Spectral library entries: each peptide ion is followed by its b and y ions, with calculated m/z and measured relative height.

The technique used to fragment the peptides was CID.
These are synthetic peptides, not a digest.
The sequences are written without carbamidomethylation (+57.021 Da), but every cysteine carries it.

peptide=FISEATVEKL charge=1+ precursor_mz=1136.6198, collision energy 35
348.192 (9) [b3]
389.239 (26) [y3]
477.234 (29) [b4]
488.308 (69) [y4]
548.271 (40) [b5]
589.356 (89) [y5]
649.319 (43) [b6]
660.393 (89) [y6]
748.388 (63) [b7]
789.435 (46) [y7]
876.467 (100) [y8]
877.430 (63) [b8]
989.551 (14) [y9]
1005.525 (43) [b9]

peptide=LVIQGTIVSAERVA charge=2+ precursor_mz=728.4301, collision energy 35
213.160 (3) [b2]
326.244 (5) [b3]
345.224 (10) [y3]
454.302 (7) [b4]
474.267 (14) [y4]
511.324 (4) [b5]
545.304 (22) [y5]
565.812 (13) [y11^2]
612.372 (10) [b6]
622.354 (49) [y12^2]
632.336 (66) [y6]
634.372 (100) [b12^2]
671.888 (6) [y13^2]
683.906 (99) [b13^2]
731.405 (3) [y7]
824.524 (23) [b8]
844.489 (22) [y8]
911.556 (9) [b9]
945.536 (11) [y9]
982.593 (5) [b10]
1002.558 (48) [y10]
1111.636 (6) [b11]
1130.616 (20) [y11]
1243.700 (7) [y12]
1267.737 (5) [b12]

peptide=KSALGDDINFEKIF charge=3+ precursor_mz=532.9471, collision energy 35
166.086 (14) [y1]
229.142 (4) [b5^2]
279.170 (3) [y2]
342.192 (10) [y5^2]
344.169 (1) [b7^2]
399.213 (33) [y6^2]
400.255 (7) [b4]
407.265 (6) [y3]
455.755 (4) [y7^2]
457.277 (21) [b5]
513.269 (5) [y8^2]
536.308 (15) [y4]
570.782 (2) [y9^2]
572.304 (3) [b6]
595.788 (6) [b11^2]
599.293 (4) [y10^2]
655.835 (15) [y11^2]
659.836 (13) [b12^2]
683.376 (33) [y5]
687.331 (25) [b7]
691.354 (4) [y12^2]
716.378 (100) [b13^2]
734.870 (3) [y13^2]
797.419 (20) [y6]
800.415 (24) [b8]
914.458 (8) [b9]
1190.569 (2) [b11]

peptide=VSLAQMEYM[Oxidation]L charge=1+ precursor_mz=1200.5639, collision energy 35
442.201 (9) [y3]
499.287 (4) [b5]
571.243 (10) [y4]
630.328 (9) [b6]
702.284 (26) [y5]
759.371 (35) [b7]
830.342 (25) [y6]
901.379 (21) [y7]
922.434 (53) [b8]
1014.463 (28) [y8]
1069.469 (100) [b9]
1101.495 (2) [y9]

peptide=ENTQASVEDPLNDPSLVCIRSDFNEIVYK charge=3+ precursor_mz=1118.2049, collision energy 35
409.245 (1) [y3]
544.236 (2) [b5]
631.268 (2) [b6]
635.825 (2) [y10^2]
692.367 (2) [y11^2]
730.337 (3) [b7]
772.382 (18) [y12^2]
821.917 (10) [y13^2]
859.379 (2) [b8]
878.459 (3) [y14^2]
912.483 (4) [y7]
921.975 (2) [y15^2]
970.501 (70) [y16^2]
974.406 (7) [b9]
1027.510 (3) [y8]
1028.014 (22) [y17^2]
1071.459 (4) [b10]
1085.036 (15) [y18^2]
1141.578 (3) [y19^2]
1184.543 (3) [b11]
1190.104 (100) [y20^2]
1247.618 (51) [y21^2]
1294.600 (1) [b23^2]
1298.586 (2) [b12]
1312.139 (75) [y22^2]
1351.622 (1) [b24^2]
1361.673 (28) [y23^2]
1405.189 (54) [y24^2]
1413.613 (7) [b13]
1416.143 (2) [b25^2]
1440.708 (25) [y25^2]
1504.737 (5) [y26^2]
1522.219 (1) [b27^2]
1555.261 (3) [y27^2]
1809.850 (2) [b17]
1939.995 (4) [y16]

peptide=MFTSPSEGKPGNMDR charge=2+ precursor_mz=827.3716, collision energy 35
279.116 (3) [b2]
290.146 (5) [y2]
380.164 (3) [b3]
409.203 (5) [y7^2]
421.186 (4) [y3]
467.196 (3) [b4]
483.223 (1) [b9^2]
502.235 (2) [y9^2]
531.750 (1) [b10^2]
535.229 (2) [y4]
545.751 (1) [y10^2]
564.249 (2) [b5]
592.251 (6) [y5]
594.277 (18) [y11^2]
617.282 (2) [b12^2]
637.793 (20) [y12^2]
651.281 (6) [b6]
682.802 (3) [b13^2]
688.317 (32) [y13^2]
689.304 (100) [y6]
740.316 (3) [b14^2]
761.851 (22) [y14^2]
780.323 (10) [b7]
837.345 (2) [b8]
874.420 (37) [y8]
965.440 (16) [b9]
1003.463 (38) [y9]
1062.492 (2) [b10]
1090.495 (83) [y10]
1187.547 (47) [y11]
1233.557 (2) [b12]
1274.579 (7) [y12]
1375.627 (7) [y13]
1479.624 (9) [b14]

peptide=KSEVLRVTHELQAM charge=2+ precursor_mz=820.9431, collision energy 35
221.095 (4) [y2]
345.177 (2) [b3]
349.154 (3) [y3]
406.753 (2) [b7^2]
444.245 (3) [b4]
457.277 (2) [b8^2]
462.238 (2) [y4]
464.731 (2) [y8^2]
525.806 (3) [b9^2]
542.782 (7) [y9^2]
557.329 (5) [b5]
590.328 (18) [b10^2]
591.281 (6) [y5]
599.324 (2) [y10^2]
646.870 (25) [b11^2]
648.858 (2) [y11^2]
710.899 (97) [b12^2]
713.380 (4) [y12^2]
713.430 (13) [b6]
728.340 (20) [y6]
746.418 (100) [b13^2]
756.896 (33) [y13^2]
812.499 (33) [b7]
829.387 (6) [y7]
913.547 (14) [b8]
928.456 (3) [y8]
1050.605 (14) [b9]
1084.557 (17) [y9]
1179.648 (18) [b10]
1197.641 (4) [y10]
1292.732 (20) [b11]
1296.709 (2) [y11]
1420.791 (1) [b12]
1512.784 (1) [y13]

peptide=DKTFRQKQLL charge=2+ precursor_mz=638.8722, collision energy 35
244.129 (5) [b2]
245.186 (3) [y2]
345.177 (2) [b3]
373.245 (4) [y3]
452.754 (9) [b7^2]
466.787 (1) [y7^2]
492.245 (3) [b4]
501.340 (7) [y4]
516.783 (38) [b8^2]
517.311 (39) [y8^2]
573.325 (97) [b9^2]
581.359 (100) [y9^2]
629.398 (34) [y5]
648.346 (6) [b5]
776.405 (7) [b6]
785.499 (8) [y6]
904.500 (35) [b7]
932.568 (14) [y7]
1032.558 (7) [b8]
1033.615 (24) [y8]

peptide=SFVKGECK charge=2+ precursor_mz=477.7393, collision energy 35
147.113 (8) [y1]
235.108 (65) [b2]
260.150 (3) [b5^2]
307.143 (100) [y2]
311.155 (5) [y5^2]
324.671 (4) [b6^2]
334.176 (21) [b3]
360.689 (43) [y6^2]
404.687 (8) [b7^2]
434.223 (52) [y7^2]
436.186 (17) [y3]
462.271 (19) [b4]
493.208 (85) [y4]
519.293 (6) [b5]
621.302 (66) [y5]
648.335 (91) [b6]
720.371 (91) [y6]
808.366 (12) [b7]

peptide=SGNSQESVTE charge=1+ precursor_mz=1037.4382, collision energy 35
346.136 (1) [b4]
474.194 (4) [b5]
564.251 (6) [y5]
603.237 (22) [b6]
690.269 (7) [b7]
692.310 (6) [y6]
779.342 (4) [y7]
789.337 (100) [b8]
890.385 (54) [b9]
950.406 (1) [y9]

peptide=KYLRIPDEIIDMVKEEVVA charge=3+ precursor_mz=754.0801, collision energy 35
443.761 (2) [b7^2]
508.282 (3) [b8^2]
564.824 (6) [b9^2]
621.366 (15) [b10^2]
623.342 (2) [y11^2]
674.435 (6) [b5]
678.880 (11) [b11^2]
687.863 (3) [y12^2]
744.400 (8) [b12^2]
745.376 (5) [y13^2]
773.440 (3) [y7]
793.934 (31) [b13^2]
857.982 (5) [b14^2]
904.481 (3) [y8]
922.503 (3) [b15^2]
985.037 (2) [y17^2]
987.024 (14) [b16^2]
1015.557 (2) [b8]
1019.508 (5) [y9]
1036.558 (100) [b17^2]
1066.569 (9) [y18^2]
1086.093 (11) [b18^2]
1128.641 (2) [b9]
1132.592 (3) [y10]

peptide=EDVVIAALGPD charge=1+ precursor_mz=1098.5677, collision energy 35
472.240 (2) [y5]
543.277 (3) [y6]
556.298 (1) [b5]
627.335 (5) [b6]
656.361 (5) [y7]
698.372 (33) [b7]
755.430 (23) [y8]
811.456 (60) [b8]
868.477 (100) [b9]
965.530 (10) [b10]

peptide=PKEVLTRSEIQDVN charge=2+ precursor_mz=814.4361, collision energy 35
475.215 (1) [y4]
567.350 (2) [b5]
641.362 (9) [b11^2]
668.398 (2) [b6]
698.875 (29) [b12^2]
748.409 (100) [b13^2]
765.910 (1) [y13^2]
824.499 (2) [b7]
1040.573 (4) [b9]
1061.522 (2) [y9]
1153.658 (7) [b10]
1174.606 (2) [y10]
1281.716 (2) [b11]
1402.717 (2) [y12]